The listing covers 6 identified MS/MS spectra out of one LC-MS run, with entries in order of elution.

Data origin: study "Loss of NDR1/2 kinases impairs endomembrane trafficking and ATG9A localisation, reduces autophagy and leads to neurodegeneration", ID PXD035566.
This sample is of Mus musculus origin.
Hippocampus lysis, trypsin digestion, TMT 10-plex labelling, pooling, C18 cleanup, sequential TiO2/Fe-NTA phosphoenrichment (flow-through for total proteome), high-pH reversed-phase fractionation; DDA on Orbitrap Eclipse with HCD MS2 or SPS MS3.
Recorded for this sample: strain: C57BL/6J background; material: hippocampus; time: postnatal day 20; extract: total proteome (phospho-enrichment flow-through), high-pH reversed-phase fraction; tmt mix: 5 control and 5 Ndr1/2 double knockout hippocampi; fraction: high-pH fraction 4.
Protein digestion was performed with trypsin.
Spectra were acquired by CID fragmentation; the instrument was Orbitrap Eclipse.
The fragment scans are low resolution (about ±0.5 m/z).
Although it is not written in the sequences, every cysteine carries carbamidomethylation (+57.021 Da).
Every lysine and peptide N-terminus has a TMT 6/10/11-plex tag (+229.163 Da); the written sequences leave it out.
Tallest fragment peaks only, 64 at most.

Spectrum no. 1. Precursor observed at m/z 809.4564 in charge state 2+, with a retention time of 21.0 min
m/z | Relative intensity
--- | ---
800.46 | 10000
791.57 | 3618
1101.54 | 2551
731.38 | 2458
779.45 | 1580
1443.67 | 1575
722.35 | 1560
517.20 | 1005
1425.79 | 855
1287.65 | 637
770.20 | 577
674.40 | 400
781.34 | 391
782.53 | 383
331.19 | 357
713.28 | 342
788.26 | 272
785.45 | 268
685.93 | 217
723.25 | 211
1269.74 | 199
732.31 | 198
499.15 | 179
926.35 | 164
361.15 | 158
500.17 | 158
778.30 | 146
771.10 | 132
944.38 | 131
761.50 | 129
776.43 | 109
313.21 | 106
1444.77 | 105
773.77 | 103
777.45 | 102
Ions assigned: 331.19 = y2, 517.20 = y4, 674.40 = b2, 1101.54 = b7, 1287.65 = b9, 1443.67 = b10, 722.35 = b10^2, 926.35 = y9-H2O, 1425.79 = b10-H2O, 800.46 = precursor-H2O^2, 1444.77 = b10+i
Sequences that fit:
- SKPAGSDGERR 99%
Error: -1.1 ppm
Bond coverage: 4 of 10

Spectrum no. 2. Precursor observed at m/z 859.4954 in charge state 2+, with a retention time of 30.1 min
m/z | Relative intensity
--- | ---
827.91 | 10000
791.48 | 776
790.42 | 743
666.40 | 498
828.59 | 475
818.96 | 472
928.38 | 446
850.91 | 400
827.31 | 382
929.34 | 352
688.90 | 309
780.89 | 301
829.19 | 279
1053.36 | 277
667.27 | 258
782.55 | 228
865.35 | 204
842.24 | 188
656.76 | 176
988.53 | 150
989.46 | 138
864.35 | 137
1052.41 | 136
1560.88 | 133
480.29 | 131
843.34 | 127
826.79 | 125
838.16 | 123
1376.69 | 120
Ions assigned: 790.42 = y3, 480.29 = b2, 666.40 = b4, 928.38 = b6, 667.27 = b4+i
Sequences that fit:
- IHADM[+15.9949]DGKK 90%
Error: -2.3 ppm
Bond coverage: 3 of 8

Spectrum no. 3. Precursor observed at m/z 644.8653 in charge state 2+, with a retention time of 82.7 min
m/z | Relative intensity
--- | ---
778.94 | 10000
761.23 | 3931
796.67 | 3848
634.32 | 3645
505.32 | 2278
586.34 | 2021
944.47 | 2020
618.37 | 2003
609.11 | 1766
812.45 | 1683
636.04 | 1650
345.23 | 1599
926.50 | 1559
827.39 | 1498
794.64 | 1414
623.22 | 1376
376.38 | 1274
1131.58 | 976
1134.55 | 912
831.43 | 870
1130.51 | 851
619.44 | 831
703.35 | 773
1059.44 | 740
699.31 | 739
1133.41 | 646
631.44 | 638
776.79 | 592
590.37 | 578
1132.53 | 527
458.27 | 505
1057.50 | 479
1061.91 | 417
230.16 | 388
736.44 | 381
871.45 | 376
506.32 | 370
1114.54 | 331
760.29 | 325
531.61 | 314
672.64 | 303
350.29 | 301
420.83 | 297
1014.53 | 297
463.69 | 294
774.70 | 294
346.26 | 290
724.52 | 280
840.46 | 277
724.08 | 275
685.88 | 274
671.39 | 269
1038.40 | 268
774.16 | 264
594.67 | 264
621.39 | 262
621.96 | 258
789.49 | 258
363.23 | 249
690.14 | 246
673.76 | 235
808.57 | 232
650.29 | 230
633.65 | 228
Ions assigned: 363.23 = y3, 590.37 = y5, 703.35 = y6, 831.43 = y7, 944.47 = y8, 345.23 = b1, 458.27 = b2, 586.34 = b3, 699.31 = b4, 827.39 = b5, 926.50 = b6, 1057.50 = b7, 1114.54 = b8, 671.39 = a4, 636.04 = precursor-H2O^2
Sequences that fit:
- DIQIQVMGR 99%
Error: -0.9 ppm
Bond coverage: 8 of 8

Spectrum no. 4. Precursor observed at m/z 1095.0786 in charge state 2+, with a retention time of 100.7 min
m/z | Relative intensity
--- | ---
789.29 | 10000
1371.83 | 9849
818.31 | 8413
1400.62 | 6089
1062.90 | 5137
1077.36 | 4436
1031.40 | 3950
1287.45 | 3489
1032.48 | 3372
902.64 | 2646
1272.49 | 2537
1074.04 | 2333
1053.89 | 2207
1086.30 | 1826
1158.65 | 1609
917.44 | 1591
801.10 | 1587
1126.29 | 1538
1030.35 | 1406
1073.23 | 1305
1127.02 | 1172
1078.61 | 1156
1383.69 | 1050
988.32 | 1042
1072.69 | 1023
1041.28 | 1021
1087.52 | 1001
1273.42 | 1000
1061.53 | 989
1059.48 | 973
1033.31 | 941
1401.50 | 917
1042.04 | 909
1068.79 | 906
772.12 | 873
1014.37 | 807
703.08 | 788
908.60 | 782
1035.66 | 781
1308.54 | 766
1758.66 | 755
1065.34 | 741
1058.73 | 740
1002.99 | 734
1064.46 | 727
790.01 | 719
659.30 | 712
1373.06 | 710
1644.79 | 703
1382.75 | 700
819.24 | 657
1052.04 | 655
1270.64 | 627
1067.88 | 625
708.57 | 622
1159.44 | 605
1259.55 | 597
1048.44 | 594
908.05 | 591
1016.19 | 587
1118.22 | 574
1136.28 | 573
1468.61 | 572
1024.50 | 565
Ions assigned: 789.29 = y6, 902.64 = y7, 1030.35 = y8, 1158.65 = y10, 1272.49 = y11, 1371.83 = y12, 1644.79 = y15, 1758.66 = y16, 818.31 = b6, 917.44 = b7, 1031.40 = b8, 1287.45 = b11, 1400.62 = b12, 1468.61 = y13-H2O, 801.10 = b6-NH3, 1014.37 = b8-NH3, 1270.64 = b11-NH3, 1382.75 = b12-H2O, 1383.69 = b12-NH3, 1259.55 = a11, 1086.30 = precursor-H2O^2, 819.24 = b6+i, 1273.42 = y11+i, 1401.50 = b12+i
Sequences that fit:
- SNNGTDVNAGQIPQLLYR 99%
Error: -0.6 ppm
Bond coverage: 8 of 17

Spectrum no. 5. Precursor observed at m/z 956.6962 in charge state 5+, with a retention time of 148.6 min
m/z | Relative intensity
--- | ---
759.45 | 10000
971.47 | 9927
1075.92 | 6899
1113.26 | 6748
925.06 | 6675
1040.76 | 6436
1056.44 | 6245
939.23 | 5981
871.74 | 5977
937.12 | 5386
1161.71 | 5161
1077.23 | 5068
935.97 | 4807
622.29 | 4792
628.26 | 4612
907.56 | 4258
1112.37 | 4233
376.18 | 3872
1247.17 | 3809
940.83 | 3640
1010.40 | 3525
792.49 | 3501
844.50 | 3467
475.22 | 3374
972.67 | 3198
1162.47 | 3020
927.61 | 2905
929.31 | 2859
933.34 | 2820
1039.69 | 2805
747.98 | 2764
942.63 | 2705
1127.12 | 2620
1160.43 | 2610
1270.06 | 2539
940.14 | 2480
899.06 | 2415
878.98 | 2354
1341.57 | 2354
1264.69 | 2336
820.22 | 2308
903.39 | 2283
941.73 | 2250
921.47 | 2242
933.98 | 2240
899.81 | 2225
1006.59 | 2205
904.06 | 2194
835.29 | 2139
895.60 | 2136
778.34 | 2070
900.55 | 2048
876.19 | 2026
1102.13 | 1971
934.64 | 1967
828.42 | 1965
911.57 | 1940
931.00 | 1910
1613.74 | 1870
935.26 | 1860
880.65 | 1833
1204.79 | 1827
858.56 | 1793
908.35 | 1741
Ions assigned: 376.18 = y1, 475.22 = y2, 622.29 = y3, 759.45 = y4, 858.56 = y5, 778.34 = y12^2, 900.55 = y22^3, 1010.40 = y25^3, 628.26 = b4, 933.98 = b15^2, 1270.06 = b21^2, 899.06 = b22^3, 1127.12 = b29^3, 828.42 = a6, 971.47 = y6 or b7, 1161.71 = y29^3 or b19^2
Sequences that fit:
- ILGDMPDPTQFGIHDDVIETDRAEVTEPGVTTELVHFVK 90%
Error: -1.5 ppm
Bond coverage: 13 of 38

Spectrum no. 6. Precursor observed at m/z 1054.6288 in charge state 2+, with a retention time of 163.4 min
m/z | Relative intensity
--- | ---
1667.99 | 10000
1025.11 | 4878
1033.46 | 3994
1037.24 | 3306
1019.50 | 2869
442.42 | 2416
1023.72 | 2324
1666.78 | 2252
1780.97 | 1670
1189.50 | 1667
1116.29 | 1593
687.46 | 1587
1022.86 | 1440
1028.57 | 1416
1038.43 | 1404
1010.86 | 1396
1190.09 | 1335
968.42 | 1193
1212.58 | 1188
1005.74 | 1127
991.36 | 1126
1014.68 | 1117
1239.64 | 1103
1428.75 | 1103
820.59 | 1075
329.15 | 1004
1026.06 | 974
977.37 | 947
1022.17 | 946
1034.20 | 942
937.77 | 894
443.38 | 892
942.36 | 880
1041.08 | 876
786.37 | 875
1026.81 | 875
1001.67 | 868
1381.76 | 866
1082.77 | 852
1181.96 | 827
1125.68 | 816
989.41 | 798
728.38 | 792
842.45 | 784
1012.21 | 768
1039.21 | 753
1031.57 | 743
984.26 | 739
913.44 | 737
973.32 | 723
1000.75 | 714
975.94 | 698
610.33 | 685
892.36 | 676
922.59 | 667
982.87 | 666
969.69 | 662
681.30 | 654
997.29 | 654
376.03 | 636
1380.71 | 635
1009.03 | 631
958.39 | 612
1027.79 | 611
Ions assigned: 728.38 = y6, 1082.77 = y9, 1666.78 = y15, 329.15 = b1, 442.42 = b2, 610.33 = b4, 681.30 = b5, 1380.71 = b11, 1239.64 = a10, 443.38 = b2+i
Sequences that fit:
- VIPAASEEQLLLVELVR 90%
Error: -1.2 ppm
Bond coverage: 6 of 16